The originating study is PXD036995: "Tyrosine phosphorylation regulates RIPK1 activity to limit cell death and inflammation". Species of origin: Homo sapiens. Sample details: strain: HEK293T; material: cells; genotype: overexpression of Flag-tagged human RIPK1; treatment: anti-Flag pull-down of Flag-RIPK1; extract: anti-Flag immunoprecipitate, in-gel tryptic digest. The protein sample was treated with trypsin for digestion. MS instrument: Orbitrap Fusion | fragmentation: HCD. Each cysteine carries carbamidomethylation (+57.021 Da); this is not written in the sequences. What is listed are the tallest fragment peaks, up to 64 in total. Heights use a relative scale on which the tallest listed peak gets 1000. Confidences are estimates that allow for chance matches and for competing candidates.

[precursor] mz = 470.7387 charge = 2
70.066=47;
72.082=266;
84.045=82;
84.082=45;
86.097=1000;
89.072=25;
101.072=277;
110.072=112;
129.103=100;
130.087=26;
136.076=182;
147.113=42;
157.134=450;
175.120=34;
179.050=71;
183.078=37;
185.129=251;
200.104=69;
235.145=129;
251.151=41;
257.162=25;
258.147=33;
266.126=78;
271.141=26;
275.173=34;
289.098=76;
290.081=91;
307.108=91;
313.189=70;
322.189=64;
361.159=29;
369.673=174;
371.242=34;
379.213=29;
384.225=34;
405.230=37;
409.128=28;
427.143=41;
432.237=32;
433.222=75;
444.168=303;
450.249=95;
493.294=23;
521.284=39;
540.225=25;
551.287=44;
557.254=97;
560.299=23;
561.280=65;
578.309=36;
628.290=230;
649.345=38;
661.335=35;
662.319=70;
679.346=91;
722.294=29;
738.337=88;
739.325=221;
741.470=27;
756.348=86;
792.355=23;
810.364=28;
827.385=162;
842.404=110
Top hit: LAQALHQC (99%)
Formula: C39H65N13O12S; Calculated monoisotopic mass: 939.4596 Da; Error: +3.4 ppm; Explained intensity: 66%; Bond coverage: 7 of 7; Source protein: Receptor-interacting serine/threonine-protein kinase 1 (RIPK1, Q13546); Protein positions: 649-656; Taxon: Homo sapiens; Observed mass: 939.463 Da; Order not shown by the fragments: none
Interpreted peaks:
mz,ion
84.05,immonium Q-17
86.10,immonium L/I
101.07,immonium Q
110.07,immonium H
157.13,a2
179.05,y1
185.13,b2
200.10,internal AQ
251.15,internal LH
266.13,internal HQ
271.14,internal AQA
289.10,y2-18
290.08,y2-17
307.11,y2
313.19,b3
322.19,internal ALH
379.21,internal LHQ
384.23,b4
427.14,y3-17
444.17,y3
450.25,internal QALH
540.23,y4-17
557.25,y4
628.29,y5
739.33,y6-17
756.35,y6
810.36,y7-17
827.39,y7